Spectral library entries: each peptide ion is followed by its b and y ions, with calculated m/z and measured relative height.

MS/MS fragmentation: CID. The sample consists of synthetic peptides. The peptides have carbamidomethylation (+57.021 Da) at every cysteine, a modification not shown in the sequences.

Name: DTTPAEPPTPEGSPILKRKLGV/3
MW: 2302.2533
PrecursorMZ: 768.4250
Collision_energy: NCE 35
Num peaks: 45
217.082 1 b2
286.698 1 y5++
288.192 1 y3
318.130 1 b3
407.287 1 y7++
415.182 1 b4
416.287 1 y4
463.829 1 y8++
486.219 1 b5
512.355 1 y9++
572.388 1 y5
584.382 1 y11++
615.262 14 b6
700.483 1 y6
712.315 1 b7
747.954 6 y14++
796.480 5 y15++
809.368 1 b8
813.567 1 y7
845.007 100 y16++
866.444 1 b17++
909.528 21 y17++
910.415 7 b9
926.651 1 y8
945.046 8 y18++
993.573 70 y19++
1007.468 1 b10
1008.542 1 b19++
1023.704 1 y9
1044.097 4 y20++
1065.084 1 b20++
1093.594 1 b21++
1094.620 1 y21++
1110.736 1 y10
1136.511 1 b11
1167.757 1 y11
1193.532 1 b12
1280.564 1 b13
1296.800 1 y12
1377.617 1 b14
1393.853 1 y13
1490.701 1 b15
1494.900 1 y14
1603.785 1 b16
1689.006 1 y16

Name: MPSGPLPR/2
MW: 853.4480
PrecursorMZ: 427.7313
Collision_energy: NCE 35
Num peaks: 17
175.119 19 y1
229.101 14 b2
241.658 18 y4++
270.169 1 y5++
272.172 45 y2
313.685 8 y6++
316.133 8 b3
362.211 100 y7++
373.154 6 b4
385.256 6 y3
470.207 1 b5
482.309 18 y4
539.330 16 y5
583.291 4 b6
626.362 50 y6
680.344 1 b7
723.415 45 y7

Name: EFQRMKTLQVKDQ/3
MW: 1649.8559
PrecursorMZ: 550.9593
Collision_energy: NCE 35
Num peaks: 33
245.137 6 y4++
262.103 18 y2
277.118 3 b2
281.143 1 b4++
309.166 7 y5++
346.663 2 b5++
365.708 12 y6++
390.198 24 y3
405.177 3 b3
410.710 11 b6++
416.232 17 y7++
461.234 25 b7++
480.280 6 y8++
489.267 65 y4
517.776 16 b8++
561.278 6 b4
581.805 10 b9++
617.325 70 y5
623.850 20 y10++
631.340 29 b10++
687.880 44 y11++
692.318 16 b5
695.387 56 b11++
730.409 52 y6
752.901 100 b12++
820.413 69 b6
831.457 42 y7
921.461 4 b7
959.552 2 y8
1034.545 4 b8
1090.593 1 y9
1162.604 1 b9
1261.672 1 b10

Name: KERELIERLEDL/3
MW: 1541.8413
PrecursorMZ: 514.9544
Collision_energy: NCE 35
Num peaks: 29
207.627 1 b3++
247.129 14 y2
258.145 1 b2
272.148 1 b4++
323.182 1 y5++
328.690 3 b5++
385.232 14 b6++
414.246 1 b3
444.245 3 y7++
449.753 6 b7++
489.255 1 y4
500.787 4 y8++
527.804 7 b8++
543.289 4 b4
565.309 1 y9++
584.346 7 b9++
643.359 20 y10++
645.357 8 y5
648.867 24 b10++
656.373 4 b5
706.381 88 b11++
707.880 100 y11++
769.457 2 b6
774.399 28 y6
887.483 6 y7
898.499 2 b7
1000.567 2 y8
1129.610 1 y9
1296.727 1 b10

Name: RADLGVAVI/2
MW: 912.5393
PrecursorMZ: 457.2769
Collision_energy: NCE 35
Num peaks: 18
132.102 2 y1
228.146 1 b2
231.170 3 y2
257.143 1 b5++
302.207 2 y3
306.677 1 b6++
342.195 12 b7++
343.172 2 b3
391.730 100 b8++
401.276 5 y4
458.297 1 y5
513.278 1 b5
571.381 1 y6
612.346 6 b6
683.383 17 b7
686.408 1 y7
757.445 1 y8
782.452 19 b8

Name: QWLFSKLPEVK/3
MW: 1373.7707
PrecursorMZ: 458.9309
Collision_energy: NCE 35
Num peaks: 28
147.113 4 y1
188.116 1 y3++
236.642 9 y4++
246.181 100 y2
293.184 10 y5++
315.145 3 b2
357.231 8 y6++
375.224 2 y3
395.716 1 b6++
400.747 47 y7++
428.229 2 b3
452.258 4 b7++
472.277 68 y4
474.282 75 y8++
500.784 1 b8++
530.824 32 y9++
565.306 25 b9++
575.298 1 b4
585.361 11 y5
614.840 5 b10++
623.863 8 y10++
662.330 1 b5
713.456 1 y6
790.425 1 b6
800.488 1 y7
903.509 2 b7
947.556 1 y8
1000.561 1 b8